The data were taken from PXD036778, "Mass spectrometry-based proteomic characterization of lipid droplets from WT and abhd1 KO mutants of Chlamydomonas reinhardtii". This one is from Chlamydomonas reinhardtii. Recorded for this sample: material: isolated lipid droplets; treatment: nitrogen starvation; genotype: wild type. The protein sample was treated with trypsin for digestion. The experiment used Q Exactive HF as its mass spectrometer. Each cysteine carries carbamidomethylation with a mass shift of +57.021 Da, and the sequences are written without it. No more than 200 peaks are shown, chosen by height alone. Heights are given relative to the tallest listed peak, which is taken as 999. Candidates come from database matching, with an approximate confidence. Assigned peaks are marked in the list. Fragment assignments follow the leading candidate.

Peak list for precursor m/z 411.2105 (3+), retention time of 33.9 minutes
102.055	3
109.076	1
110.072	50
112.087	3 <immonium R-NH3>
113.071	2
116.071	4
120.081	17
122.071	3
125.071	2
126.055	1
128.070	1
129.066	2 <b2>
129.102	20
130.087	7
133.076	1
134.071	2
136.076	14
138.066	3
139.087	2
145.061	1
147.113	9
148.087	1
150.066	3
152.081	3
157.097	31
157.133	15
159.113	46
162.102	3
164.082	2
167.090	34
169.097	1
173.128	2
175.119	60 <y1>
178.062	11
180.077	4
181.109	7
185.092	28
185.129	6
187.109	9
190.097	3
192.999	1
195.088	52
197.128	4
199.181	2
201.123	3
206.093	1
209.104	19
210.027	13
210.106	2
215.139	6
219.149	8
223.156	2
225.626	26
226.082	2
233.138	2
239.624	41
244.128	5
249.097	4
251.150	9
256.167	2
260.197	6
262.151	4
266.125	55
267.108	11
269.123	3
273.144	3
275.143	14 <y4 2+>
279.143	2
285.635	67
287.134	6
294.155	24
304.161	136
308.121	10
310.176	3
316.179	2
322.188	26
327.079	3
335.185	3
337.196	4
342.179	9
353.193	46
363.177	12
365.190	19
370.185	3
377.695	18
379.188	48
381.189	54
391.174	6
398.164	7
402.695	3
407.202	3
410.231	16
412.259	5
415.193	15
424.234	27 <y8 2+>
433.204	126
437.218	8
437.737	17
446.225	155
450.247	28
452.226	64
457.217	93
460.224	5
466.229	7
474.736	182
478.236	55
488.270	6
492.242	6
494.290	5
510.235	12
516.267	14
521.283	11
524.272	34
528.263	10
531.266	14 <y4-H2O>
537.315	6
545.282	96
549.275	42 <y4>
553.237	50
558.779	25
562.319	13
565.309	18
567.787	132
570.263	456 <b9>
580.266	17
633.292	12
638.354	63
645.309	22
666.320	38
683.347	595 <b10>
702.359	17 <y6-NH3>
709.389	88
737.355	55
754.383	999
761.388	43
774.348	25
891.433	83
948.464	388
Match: AGAGAGAGGIM[+15.9949]VQR
Confidence in the match: 65%
Measured neutral mass: 1230.610 Da